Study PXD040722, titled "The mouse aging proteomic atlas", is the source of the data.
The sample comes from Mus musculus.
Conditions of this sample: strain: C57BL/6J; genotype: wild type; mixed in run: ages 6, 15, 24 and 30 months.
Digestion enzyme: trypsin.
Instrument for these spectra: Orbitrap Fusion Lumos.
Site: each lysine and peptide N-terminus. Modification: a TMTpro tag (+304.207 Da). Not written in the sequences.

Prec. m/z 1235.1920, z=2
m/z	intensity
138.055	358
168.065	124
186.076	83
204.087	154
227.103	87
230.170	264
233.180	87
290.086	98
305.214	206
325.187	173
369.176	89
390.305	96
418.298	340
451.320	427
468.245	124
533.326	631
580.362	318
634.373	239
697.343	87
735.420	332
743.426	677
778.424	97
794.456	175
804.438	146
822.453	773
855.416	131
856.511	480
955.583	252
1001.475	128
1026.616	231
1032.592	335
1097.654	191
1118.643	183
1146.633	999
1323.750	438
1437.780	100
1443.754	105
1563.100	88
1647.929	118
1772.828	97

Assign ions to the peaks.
{"451.320": "y1", "580.362": "y2", "743.426": "y3", "856.511": "y4", "955.583": "y5", "1026.616": "y6", "1097.654": "y7", "1323.750": "y9", "1437.780": "y10", "1647.929": "y12", "418.298": "b1", "533.326": "b2", "634.373": "b3", "735.420": "b4", "822.453": "b5", "1032.592": "b7", "1146.633": "b8", "1443.754": "b11", "804.438": "b5-H2O", "390.305": "a1", "794.456": "a5", "1118.643": "a8", "227.103": "int PE", "325.187": "int PLN", "369.176": "int PEAA", "468.245": "int PEAAV", "305.214": "whole tag"}

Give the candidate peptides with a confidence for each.
IDTTSPLNPEAAVLYEK
How sure: 99%

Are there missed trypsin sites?
No.